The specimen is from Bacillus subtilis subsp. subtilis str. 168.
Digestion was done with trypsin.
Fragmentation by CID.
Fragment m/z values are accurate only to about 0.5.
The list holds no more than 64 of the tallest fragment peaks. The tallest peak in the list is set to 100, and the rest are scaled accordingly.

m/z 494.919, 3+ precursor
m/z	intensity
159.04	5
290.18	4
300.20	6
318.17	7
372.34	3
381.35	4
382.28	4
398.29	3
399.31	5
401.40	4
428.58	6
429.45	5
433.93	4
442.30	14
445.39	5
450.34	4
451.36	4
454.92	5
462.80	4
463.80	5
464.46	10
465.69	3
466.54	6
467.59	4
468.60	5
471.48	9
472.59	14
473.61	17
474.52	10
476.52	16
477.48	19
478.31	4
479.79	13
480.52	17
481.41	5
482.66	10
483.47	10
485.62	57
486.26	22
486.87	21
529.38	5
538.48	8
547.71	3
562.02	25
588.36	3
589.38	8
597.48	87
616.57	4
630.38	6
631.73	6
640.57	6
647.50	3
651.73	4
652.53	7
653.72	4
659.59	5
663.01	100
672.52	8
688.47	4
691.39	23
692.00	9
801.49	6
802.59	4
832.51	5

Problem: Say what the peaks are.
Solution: b2 at 159.04; b3 at 290.18; y6(2+) at 372.34; y11(3+) at 442.30; y4 at 529.38; y9(2+) at 562.02; y10(2+) at 597.48; y5 at 630.38; y11(2+) at 663.01; y12(2+) at 691.39

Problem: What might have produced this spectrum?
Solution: TGMAMTFITPREK
Match confidence: 99%
Other possibilities: nothing close

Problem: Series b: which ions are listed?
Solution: b2 and b3.

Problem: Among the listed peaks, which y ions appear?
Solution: y4, y5, y6, y9, y10, y11 and y12.